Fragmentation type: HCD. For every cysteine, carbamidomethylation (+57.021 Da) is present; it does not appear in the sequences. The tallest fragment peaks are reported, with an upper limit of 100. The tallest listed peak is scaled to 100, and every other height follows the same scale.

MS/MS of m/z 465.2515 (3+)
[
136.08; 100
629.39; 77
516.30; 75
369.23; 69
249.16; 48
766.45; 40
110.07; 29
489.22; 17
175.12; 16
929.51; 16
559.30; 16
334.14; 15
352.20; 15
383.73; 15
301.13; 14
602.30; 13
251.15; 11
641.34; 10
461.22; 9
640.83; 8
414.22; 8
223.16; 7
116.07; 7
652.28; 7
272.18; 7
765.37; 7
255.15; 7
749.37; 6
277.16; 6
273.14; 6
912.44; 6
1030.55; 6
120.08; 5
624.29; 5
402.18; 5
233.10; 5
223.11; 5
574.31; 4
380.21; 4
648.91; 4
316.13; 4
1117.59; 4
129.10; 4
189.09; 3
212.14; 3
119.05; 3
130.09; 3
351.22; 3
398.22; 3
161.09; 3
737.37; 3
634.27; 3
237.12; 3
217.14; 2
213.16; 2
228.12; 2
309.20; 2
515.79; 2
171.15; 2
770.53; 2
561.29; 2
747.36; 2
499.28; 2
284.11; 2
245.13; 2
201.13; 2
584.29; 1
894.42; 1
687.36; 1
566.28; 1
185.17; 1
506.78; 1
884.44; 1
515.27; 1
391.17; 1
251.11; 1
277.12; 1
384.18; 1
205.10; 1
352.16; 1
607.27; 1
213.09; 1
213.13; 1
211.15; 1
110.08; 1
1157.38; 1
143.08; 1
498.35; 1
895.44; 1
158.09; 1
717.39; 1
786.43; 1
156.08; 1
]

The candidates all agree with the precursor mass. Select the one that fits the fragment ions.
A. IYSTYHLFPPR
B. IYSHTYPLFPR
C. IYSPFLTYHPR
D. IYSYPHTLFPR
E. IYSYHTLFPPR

A

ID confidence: almost certain
Fragment assignments: 110.07 [H immonium], 120.08 [F immonium], 136.08 [Y immonium], 158.09 [y1-NH3], 161.09 [ST-CO internal], 175.12 [y1], 189.09 [ST internal], 217.14 [FP-CO internal], 223.11 [YS-CO internal], 223.16 [HL-CO internal], 233.10 [YS-H2O internal], 245.13 [FP internal], 249.16 [a2], 251.11 [YS internal], 251.15 [HL internal], 255.15 [y2-NH3], 272.18 [y2], 273.14 [YH-CO internal], 277.16 [b2], 301.13 [YH internal], 334.14 [YST-H2O internal], 351.22 [y3-H2O], 352.16 [YST internal], 352.20 [y3-NH3], 369.23 [y3], 383.73 [y6++], 398.22 [HLF internal], 402.18 [TYH internal], 414.22 [YHL internal], 489.22 [STYH internal], 506.78 [y8-H2O++], 515.27 [TYHL internal], 515.79 [y8++], 516.30 [y4], 559.30 [y9++], 561.29 [YHLF internal], 629.39 [y5], 640.83 [y10++], 641.34 [y10++ isotope], 737.37 [a6], 747.36 [b6-H2O], 765.37 [b6], 766.45 [y6], 929.51 [y7], 1030.55 [y8], 1117.59 [y9]